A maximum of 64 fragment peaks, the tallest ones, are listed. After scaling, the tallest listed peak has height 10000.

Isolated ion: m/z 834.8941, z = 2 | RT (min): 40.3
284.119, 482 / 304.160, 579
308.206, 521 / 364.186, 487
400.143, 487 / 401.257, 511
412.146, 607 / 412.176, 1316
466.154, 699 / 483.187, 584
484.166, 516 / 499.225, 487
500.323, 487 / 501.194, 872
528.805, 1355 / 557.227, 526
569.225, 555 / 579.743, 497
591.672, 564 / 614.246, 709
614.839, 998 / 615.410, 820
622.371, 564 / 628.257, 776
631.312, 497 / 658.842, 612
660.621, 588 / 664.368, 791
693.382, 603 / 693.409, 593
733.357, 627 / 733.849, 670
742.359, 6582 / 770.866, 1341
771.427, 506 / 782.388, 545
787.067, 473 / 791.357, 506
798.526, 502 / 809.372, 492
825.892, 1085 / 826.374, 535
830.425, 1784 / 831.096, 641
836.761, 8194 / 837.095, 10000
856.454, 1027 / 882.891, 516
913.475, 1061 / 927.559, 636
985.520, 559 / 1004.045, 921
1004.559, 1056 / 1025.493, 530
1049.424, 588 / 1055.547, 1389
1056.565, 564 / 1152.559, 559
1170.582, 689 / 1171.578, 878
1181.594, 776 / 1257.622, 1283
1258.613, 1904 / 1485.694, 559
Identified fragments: [(693.382, "y6"), (856.454, "y7"), (1055.547, "y9"), (1170.582, "y10"), (1257.622, "y11"), (742.359, "y13++"), (770.866, "y14++"), (412.176, "b4"), (614.246, "b6"), (1152.559, "y10-H2O"), (733.357, "y13-H2O++"), (733.849, "y13-NH3++"), (825.892, "precursor-H2O++"), (826.374, "precursor-NH3++"), (628.257, "int PESDAQ"), (1171.578, "y10 13C")]
Match: (+57.02)-AGPESDAQYQFTGIK
Confidence: weak, 40%
Other possibilities: none found
Observed mass: 1667.774 Da

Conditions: Species sampled: Homo sapiens. Conditions of this sample: strain: FreeStyle 293-F; material: cells; treatment: vehicle (DMSO); time: 10 min. Digestion was done with trypsin.